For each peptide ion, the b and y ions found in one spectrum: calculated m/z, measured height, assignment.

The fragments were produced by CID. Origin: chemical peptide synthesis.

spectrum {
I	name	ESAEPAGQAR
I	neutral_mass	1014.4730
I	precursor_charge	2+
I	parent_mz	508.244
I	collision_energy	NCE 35
886.438: 1 y9
841.369: 2 b9
799.406: 3 y8
770.332: 2 b8
728.369: 4 y7
642.273: 2 b7
599.326: 100 y6
585.251: 3 b6
502.273: 14 y5
443.723: 6 y9(2+)
431.236: 11 y4
417.162: 21 b4
400.206: 6 y8(2+)
374.215: 2 y3
364.688: 2 y7(2+)
300.167: 27 y6(2+)
288.119: 2 b3
246.156: 5 y2
217.082: 3 b2
175.119: 2 y1
}

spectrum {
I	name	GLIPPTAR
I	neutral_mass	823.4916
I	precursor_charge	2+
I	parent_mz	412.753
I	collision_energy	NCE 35
767.477: 1 y7
654.393: 5 y6
650.387: 1 b7
579.350: 2 b6
541.309: 100 y5
444.257: 1 y4
384.242: 11 y7(2+)
381.250: 3 b4
347.204: 1 y3
327.700: 28 y6(2+)
284.197: 50 b3
271.158: 67 y5(2+)
246.156: 1 y2
175.119: 1 y1
171.113: 4 b2
}

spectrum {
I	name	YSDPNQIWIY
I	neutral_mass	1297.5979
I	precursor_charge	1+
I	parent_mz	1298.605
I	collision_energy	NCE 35
1135.542: 1 y9
1117.531: 100 b9
1048.510: 3 y8
1004.447: 44 b8
933.483: 9 y7
836.430: 1 y6
818.368: 51 b7
722.387: 1 y5
705.284: 6 b6
594.329: 1 y4
577.225: 1 b5
481.245: 1 y3
463.182: 1 b4
366.130: 1 b3
}

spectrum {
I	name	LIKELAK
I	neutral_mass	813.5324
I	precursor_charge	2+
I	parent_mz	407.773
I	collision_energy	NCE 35
701.456: 11 y6
668.434: 9 b6
597.397: 2 b5
588.372: 100 y5
484.313: 4 b4
460.277: 14 y4
355.270: 1 b3
351.231: 10 y6(2+)
334.721: 1 b6(2+)
331.234: 5 y3
299.202: 1 b5(2+)
294.689: 6 y5(2+)
230.642: 1 y4(2+)
227.175: 14 b2
218.150: 2 y2
147.113: 4 y1
}

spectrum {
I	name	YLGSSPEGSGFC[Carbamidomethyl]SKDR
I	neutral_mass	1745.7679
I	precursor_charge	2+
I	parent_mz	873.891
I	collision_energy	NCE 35
1583.712: 1 y15
1572.663: 11 b15
1470.628: 14 y14
1457.637: 2 b14
1413.606: 3 y13
1329.542: 1 b13
1326.574: 16 y12
1242.510: 1 b12
1239.542: 100 y11
1142.490: 8 y10
1082.479: 1 b11
1013.447: 41 y9
956.425: 12 y8
935.411: 1 b10
878.389: 1 b9
869.393: 2 y7
812.372: 8 y6
792.360: 18 y15(2+)
791.357: 2 b8
786.835: 2 b15(2+)
735.818: 85 y14(2+)
734.336: 5 b7
729.322: 1 b14(2+)
707.307: 13 y13(2+)
665.304: 13 y5
663.791: 25 y12(2+)
620.275: 41 y11(2+)
605.293: 2 b6
571.748: 2 y10(2+)
508.240: 3 b5
507.227: 3 y9(2+)
505.273: 7 y4
478.716: 1 y8(2+)
421.208: 1 b4
418.241: 2 y3
334.176: 3 b3
290.146: 2 y2
277.155: 3 b2
}

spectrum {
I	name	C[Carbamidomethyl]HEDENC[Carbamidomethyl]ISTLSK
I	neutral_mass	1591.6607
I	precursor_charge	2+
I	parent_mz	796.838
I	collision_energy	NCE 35
1446.562: 9 b12
1359.530: 24 b11
1295.578: 100 y11
1246.446: 4 b10
1166.536: 66 y10
1145.399: 10 b9
1058.367: 29 b8
1051.509: 45 y9
945.283: 9 b7
922.466: 32 y8
808.423: 14 y7
785.252: 13 b6
716.822: 47 y12(2+)
680.269: 4 b11(2+)
671.209: 24 b5
648.393: 22 y6
648.293: 22 y11(2+)
573.203: 7 b9(2+)
542.166: 16 b4
535.309: 58 y5
526.258: 10 y9(2+)
473.145: 11 b7(2+)
448.277: 17 y4
427.139: 28 b3
347.229: 13 y3
324.700: 2 y6(2+)
298.097: 41 b2
234.145: 4 y2
}

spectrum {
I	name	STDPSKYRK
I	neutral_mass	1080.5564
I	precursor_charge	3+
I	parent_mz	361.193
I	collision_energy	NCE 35
778.457: 1 y6
681.404: 1 y5
616.294: 1 b6
594.372: 1 y4
497.769: 23 y8(2+)
488.199: 1 b5
468.233: 5 b8(2+)
466.277: 3 y3
447.246: 94 y7(2+)
401.167: 1 b4
390.182: 35 b7(2+)
389.732: 100 y6(2+)
341.206: 4 y5(2+)
308.650: 1 b6(2+)
304.114: 8 b3
303.214: 1 y2
297.690: 1 y4(2+)
233.642: 1 y3(2+)
189.087: 13 b2
152.111: 1 y2(2+)
147.113: 2 y1
}

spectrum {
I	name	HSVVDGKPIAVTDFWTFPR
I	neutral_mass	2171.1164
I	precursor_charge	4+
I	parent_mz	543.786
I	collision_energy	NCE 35
1239.616: 1 y10
1204.668: 1 b12
1103.621: 1 b11
1069.510: 1 y8
1018.036: 1 y18(2+)
1004.552: 1 b10
974.520: 1 y17(2+)
968.462: 1 y7
933.515: 1 b9
924.986: 1 y16(2+)
877.449: 3 b16(2+)
875.452: 1 y15(2+)
853.436: 2 y6
826.925: 18 b15(2+)
820.431: 1 b8
817.938: 3 y14(2+)
733.886: 100 b14(2+)
725.380: 6 y12(2+)
723.378: 3 b7
706.367: 26 y5
679.026: 1 y18(3+)
666.676: 2 b18(3+)
660.351: 52 b13(2+)
634.325: 2 b17(3+)
620.311: 1 y10(2+)
616.993: 1 y16(3+)
602.838: 11 b12(2+)
595.283: 2 b6
584.793: 1 y9(2+)
552.314: 39 b11(2+)
538.262: 1 b5
535.259: 33 y8(2+)
526.621: 3 y13(3+)
520.288: 57 y4
502.780: 9 b10(2+)
484.735: 3 y7(2+)
467.261: 3 b9(2+)
440.570: 4 b13(3+)
427.221: 9 y6(2+)
423.235: 3 b4
419.240: 43 y3
410.719: 1 b8(2+)
402.228: 4 b12(3+)
368.545: 4 b11(3+)
362.193: 1 b7(2+)
353.687: 18 y5(2+)
335.522: 1 b10(3+)
324.167: 1 b3
311.843: 1 b9(3+)
298.145: 1 b6(2+)
274.149: 1 b8(3+)
272.172: 10 y2
269.635: 1 b5(2+)
260.648: 5 y4(2+)
241.798: 1 b7(3+)
225.098: 1 b2
212.121: 1 b4(2+)
210.124: 1 y3(2+)
175.119: 1 y1
}

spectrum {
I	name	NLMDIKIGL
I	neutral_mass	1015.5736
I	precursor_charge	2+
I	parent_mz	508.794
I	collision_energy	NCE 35
902.538: 4 y8
885.486: 13 b8
828.465: 8 b7
789.454: 100 y7
715.381: 5 b6
658.413: 41 y6
587.286: 8 b5
543.386: 13 y5
474.202: 9 b4
451.773: 26 y8(2+)
443.247: 64 b8(2+)
430.302: 32 y4
395.231: 9 y7(2+)
359.175: 18 b3
358.194: 1 b6(2+)
302.207: 4 y3
272.197: 1 y5(2+)
228.134: 36 b2
215.655: 1 y4(2+)
189.123: 9 y2
}

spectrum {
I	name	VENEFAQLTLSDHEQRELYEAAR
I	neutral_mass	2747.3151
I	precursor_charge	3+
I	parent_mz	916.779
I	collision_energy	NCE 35
1741.803: 1 b15
1613.744: 2 b14
1603.746: 1 y13
1484.702: 1 b13
1401.687: 5 y11
1347.643: 2 b12
1325.131: 2 y22(2+)
1287.609: 2 b22(2+)
1252.090: 8 b21(2+)
1232.616: 1 b11
1216.572: 7 b20(2+)
1203.588: 32 y20(2+)
1152.051: 3 b19(2+)
1145.584: 3 b10
1135.585: 3 y9
1070.519: 6 b18(2+)
1032.500: 6 b9
1030.014: 100 y17(2+)
1013.977: 4 b17(2+)
1007.527: 2 y8
965.984: 89 y16(2+)
931.452: 4 b8
909.442: 48 y15(2+)
871.405: 7 b15(2+)
858.919: 48 y14(2+)
851.426: 6 y7
818.368: 5 b7
807.376: 1 b14(2+)
802.377: 62 y13(2+)
758.861: 9 y12(2+)
722.383: 3 y6
701.347: 67 y11(2+)
690.309: 6 b6
632.818: 4 y10(2+)
619.272: 6 b5
609.299: 4 y5
568.296: 12 y9(2+)
504.267: 3 y8(2+)
472.204: 8 b4
446.236: 2 y4
426.217: 1 y7(2+)
343.161: 4 b3
317.193: 3 y3
305.153: 1 y5(2+)
}

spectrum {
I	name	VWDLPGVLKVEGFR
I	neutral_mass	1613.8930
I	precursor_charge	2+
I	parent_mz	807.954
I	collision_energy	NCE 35
1515.832: 1 y13
1440.789: 1 b13
1329.753: 10 y12
1293.720: 1 b12
1236.699: 4 b11
1214.726: 4 y11
1107.656: 3 b10
1101.641: 100 y10
1008.588: 1 b9
1004.589: 10 y9
947.567: 3 y8
880.493: 2 b8
848.499: 16 y7
767.409: 3 b7
758.420: 9 y13(2+)
735.415: 11 y6
668.340: 1 b6
665.380: 12 y12(2+)
647.364: 1 b12(2+)
611.319: 1 b5
607.866: 34 y11(2+)
554.332: 1 b10(2+)
551.324: 27 y10(2+)
514.266: 4 b4
508.251: 4 y4
502.798: 2 y9(2+)
474.287: 1 y8(2+)
424.753: 1 y7(2+)
401.182: 29 b3
379.209: 5 y3
322.187: 1 y2
286.155: 5 b2
}

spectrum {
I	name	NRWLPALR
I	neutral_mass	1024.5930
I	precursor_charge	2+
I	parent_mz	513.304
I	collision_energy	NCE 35
911.557: 1 y7
851.489: 79 b7
755.456: 100 y6
738.405: 42 b6
667.367: 1 b5
570.315: 62 b4
569.377: 37 y5
457.231: 27 b3
456.293: 79 y4
456.282: 79 y7(2+)
426.248: 4 b7(2+)
378.232: 1 y6(2+)
369.706: 4 b6(2+)
359.240: 2 y3
334.187: 1 b5(2+)
288.203: 3 y2
285.661: 1 b4(2+)
285.192: 1 y5(2+)
271.151: 34 b2
175.119: 37 y1
}

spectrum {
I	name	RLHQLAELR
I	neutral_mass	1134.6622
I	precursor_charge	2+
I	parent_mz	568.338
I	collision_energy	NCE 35
979.568: 10 y8
961.558: 13 b8
866.484: 8 y7
848.474: 100 b7
729.425: 4 y6
719.431: 8 b6
648.394: 4 b5
601.367: 3 y5
535.310: 4 b4
490.288: 3 y8(2+)
488.283: 1 y4
481.283: 3 b8(2+)
433.746: 4 y7(2+)
424.741: 11 b7(2+)
417.246: 1 y3
407.251: 3 b3
365.216: 1 y6(2+)
360.219: 3 b6(2+)
324.701: 2 b5(2+)
301.187: 1 y5(2+)
288.203: 69 y2
270.192: 2 b2
268.159: 1 b4(2+)
175.119: 6 y1
}